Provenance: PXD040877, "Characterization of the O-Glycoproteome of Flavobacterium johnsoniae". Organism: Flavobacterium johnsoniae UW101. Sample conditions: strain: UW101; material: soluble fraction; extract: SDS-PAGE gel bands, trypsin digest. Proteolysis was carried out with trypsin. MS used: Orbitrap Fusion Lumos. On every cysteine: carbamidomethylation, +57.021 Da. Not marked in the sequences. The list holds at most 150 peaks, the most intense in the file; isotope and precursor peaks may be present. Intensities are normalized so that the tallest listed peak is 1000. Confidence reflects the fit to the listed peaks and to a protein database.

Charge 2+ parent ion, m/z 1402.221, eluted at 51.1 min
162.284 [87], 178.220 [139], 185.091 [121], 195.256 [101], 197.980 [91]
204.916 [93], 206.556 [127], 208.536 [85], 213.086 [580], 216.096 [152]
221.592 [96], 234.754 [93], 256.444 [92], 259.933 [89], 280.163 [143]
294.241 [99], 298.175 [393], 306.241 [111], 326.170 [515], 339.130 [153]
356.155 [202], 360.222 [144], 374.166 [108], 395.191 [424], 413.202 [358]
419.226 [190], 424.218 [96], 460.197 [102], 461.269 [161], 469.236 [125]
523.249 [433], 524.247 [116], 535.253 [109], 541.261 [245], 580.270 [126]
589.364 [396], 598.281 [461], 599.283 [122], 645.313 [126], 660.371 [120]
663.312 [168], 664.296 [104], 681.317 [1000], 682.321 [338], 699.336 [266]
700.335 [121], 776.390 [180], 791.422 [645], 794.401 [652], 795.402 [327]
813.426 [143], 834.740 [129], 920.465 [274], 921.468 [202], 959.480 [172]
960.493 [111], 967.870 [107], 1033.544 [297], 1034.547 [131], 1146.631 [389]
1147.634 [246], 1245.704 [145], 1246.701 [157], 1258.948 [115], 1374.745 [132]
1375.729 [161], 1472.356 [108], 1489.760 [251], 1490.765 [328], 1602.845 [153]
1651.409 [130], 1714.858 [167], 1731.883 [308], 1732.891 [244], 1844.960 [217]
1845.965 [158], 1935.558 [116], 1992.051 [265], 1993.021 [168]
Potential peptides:
1. [+26.0157]-EGISQGTLFIEIDEVLLESDKTNVK: highly likely, 90%
Calculated mass: 2802.4539 Da
Organism: Flavobacterium johnsoniae
Order not shown by the fragments: E1-G2, S19-D20, N23-K25
Fragment assignments: 185.091 a2 | 213.086 b2 | 216.096 internal SQ | 298.175 a3 | 326.170 b3 | 360.222 y3 | 374.166 internal SQGT | 395.191 b4-H2O | 413.202 b4 | 419.226 internal GTLF | 461.269 y4 | 523.249 b5-H2O | 541.261 b5 | 580.270 b6-H2O | 589.364 y5 | 598.281 b6 | 599.283 b6 iso1 | 681.317 b7-H2O | 682.321 b7-H2O iso1 | 699.336 b7 | 700.335 b7 iso1 | 791.422 y7 | 794.401 b8-H2O | 795.402 b8-H2O iso1 | 920.465 y8 | 921.468 y8 iso1 | 959.480 b9 | 1033.544 y9 | 1034.547 y9 iso1 | 1146.631 y10 | 1147.634 y10 iso1 | 1245.704 y11 | 1246.701 y11 iso1 | 1374.745 y12 | 1489.760 y13 | 1490.765 y13 iso1 | 1602.845 y14 | 1714.858 y15-NH3 | 1731.883 y15 | 1732.891 y15 iso1 | 1844.960 y16 | 1845.965 y16 iso1 | 1992.051 y17